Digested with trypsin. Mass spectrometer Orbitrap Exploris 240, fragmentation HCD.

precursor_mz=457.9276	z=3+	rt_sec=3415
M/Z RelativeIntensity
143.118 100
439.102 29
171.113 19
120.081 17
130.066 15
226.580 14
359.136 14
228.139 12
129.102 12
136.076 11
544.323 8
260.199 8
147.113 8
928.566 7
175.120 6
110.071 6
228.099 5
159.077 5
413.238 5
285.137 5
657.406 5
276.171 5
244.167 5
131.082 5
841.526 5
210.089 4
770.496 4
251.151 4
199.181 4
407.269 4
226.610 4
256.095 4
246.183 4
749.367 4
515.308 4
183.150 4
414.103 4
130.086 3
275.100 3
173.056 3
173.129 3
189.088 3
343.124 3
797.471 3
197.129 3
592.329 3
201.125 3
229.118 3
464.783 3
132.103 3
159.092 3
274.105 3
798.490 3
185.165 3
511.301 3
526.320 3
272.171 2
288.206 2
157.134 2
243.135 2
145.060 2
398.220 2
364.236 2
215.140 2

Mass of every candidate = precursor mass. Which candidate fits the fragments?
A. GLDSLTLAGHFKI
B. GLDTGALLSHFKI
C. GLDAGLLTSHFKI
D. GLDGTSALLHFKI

Candidate D. Matching b and y ions: 5 for A, 7 for B, 5 for C and 11 for D.

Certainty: 99%
Assignments: 110.071: imm H, 120.081: imm F, 131.082: int(GT-CO), 132.103: y1, 143.118: a2, 145.060: int(DG-CO), 159.077: int(GT), 171.113: b2, 173.056: int(DG), 189.088: int(TS), 201.125: int(LD-CO), 229.118: int(LD), 251.151: int(LH), 260.199: y2, 274.105: int(DGT), 276.171: int(FK), 285.137: int(HF), 364.236: int(LLH), 398.220: int(LHF), 407.269: y3, 464.783: y8^2+, 511.301: int(LLHF), 515.308: y9^2+, 544.323: y4, 592.329: y11-H2O^2+, 657.406: y5, 770.496: y6, 841.526: y7, 928.566: y8